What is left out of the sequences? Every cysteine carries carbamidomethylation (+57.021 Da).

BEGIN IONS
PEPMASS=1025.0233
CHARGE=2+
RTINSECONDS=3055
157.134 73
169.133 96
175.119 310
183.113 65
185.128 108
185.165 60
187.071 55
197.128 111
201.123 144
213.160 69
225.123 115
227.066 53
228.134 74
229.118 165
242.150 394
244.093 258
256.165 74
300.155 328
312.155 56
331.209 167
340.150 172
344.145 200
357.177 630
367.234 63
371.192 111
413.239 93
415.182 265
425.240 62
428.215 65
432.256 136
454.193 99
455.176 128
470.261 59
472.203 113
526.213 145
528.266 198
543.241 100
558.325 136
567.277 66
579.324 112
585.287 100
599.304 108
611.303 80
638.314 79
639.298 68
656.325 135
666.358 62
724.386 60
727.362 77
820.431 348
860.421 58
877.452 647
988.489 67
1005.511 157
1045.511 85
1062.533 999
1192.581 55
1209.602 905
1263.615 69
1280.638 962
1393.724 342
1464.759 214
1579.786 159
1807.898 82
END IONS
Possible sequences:
  LQDLDALAFGQGPGSFTGVR (0.99)
Molecular formula: C91H141N25O29
Calculated mass: 2048.0327 Da
Precursor mass error: -0.3 ppm
From protein: tRNA threonylcarbamoyladenosine biosynthesis protein TsaB (VSAL_I0910, B6EI13)
Position in protein: 55-74
Species: Aliivibrio salmonicida
Order not fixed by the main ion series: L1-Q2, P13-G14, G18-V19
Labelled peaks:
mz,ion
175.119,y1 +R
331.209,y3 +GV
432.256,y4 +T
579.324,y5 +F
666.358,y6 +S
820.431,y8 +PG
877.452,y9 +G
1005.511,y10 +Q
1062.533,y11 +G
1209.602,y12 +F
1280.638,y13 +A
1393.724,y14 +L
1464.759,y15 +A
1579.786,y16 +D
1807.898,y18 +DL
242.150,b2 +LQ
357.177,b3 +D
470.261,b4 +L
585.287,b5 +D
656.325,b6 +A
860.421,y9-NH3
988.489,y10-NH3
1045.511,y11-NH3
1192.581,y12-NH3
1263.615,y13-NH3
225.123,b2-NH3
340.150,b3-NH3
567.277,b5-H2O
638.314,b6-H2O
639.298,b6-NH3
157.134,internal-AL-CO
185.128,internal-AL
187.071,internal-DA
201.123,internal-DL-CO
229.118,internal-DL
244.093,internal-QD
256.165,internal-ALA
300.155,internal-LDA
344.145,internal-DLD
371.192,internal-DALA
413.239,internal-LDAL
415.182,internal-DLDA
472.203,internal-QDLD

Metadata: The sample material stems from Aliivibrio salmonicida LFI1238. Experimental condition: strain: LFI1238; medium: minimal medium with 1% beta-chitin as sole carbon source; time: mid-exponential phase. For digestion, trypsin was used. Peptides were fragmented with HCD and the spectra were recorded on Q Exactive.